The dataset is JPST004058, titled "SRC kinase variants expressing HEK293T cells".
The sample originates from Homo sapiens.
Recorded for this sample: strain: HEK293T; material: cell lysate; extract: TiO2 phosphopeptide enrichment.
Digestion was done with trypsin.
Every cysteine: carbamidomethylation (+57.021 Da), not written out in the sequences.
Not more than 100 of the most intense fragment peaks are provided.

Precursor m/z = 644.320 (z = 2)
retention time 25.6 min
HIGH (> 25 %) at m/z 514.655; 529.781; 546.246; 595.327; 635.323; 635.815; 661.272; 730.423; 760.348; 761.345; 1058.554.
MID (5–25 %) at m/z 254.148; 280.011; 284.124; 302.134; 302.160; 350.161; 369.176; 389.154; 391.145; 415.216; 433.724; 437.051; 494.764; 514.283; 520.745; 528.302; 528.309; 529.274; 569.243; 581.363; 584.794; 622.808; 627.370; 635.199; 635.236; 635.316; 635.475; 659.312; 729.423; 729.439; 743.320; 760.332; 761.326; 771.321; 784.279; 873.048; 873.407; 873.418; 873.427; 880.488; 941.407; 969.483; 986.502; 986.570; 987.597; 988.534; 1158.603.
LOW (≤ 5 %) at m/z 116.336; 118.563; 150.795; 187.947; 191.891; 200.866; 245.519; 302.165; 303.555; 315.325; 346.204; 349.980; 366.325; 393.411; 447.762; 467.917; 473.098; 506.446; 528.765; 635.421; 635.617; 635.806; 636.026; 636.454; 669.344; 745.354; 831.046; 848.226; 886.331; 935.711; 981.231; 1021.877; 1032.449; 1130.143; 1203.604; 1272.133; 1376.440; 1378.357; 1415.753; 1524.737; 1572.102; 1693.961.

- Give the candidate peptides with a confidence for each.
  ETALLVDRY(ph)K - very high

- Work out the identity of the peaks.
  b3-H2O+ (284.124), b3+ (302.134), b4+ (415.216), b5+ (528.302), y8++ (529.274), y3+ (546.246), precursor-H3PO4++ (595.327), b6+ (627.370), precursor-H2O++ (635.316), precursor-NH3++ (635.806), y4+ (661.272), y5-NH3+ (743.320), y5+ (760.332), y6+ (873.427), b8-H2O+ (880.488), y7-NH3+ (969.483), y7+ (986.502), y9+ (1158.603)

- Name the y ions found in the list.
  y3, y4, y5, y6, y7, y8 and y9.

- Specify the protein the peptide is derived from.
  Cleavage stimulation factor subunit 3 (CSTF3, Q12996), residues 520 to 529.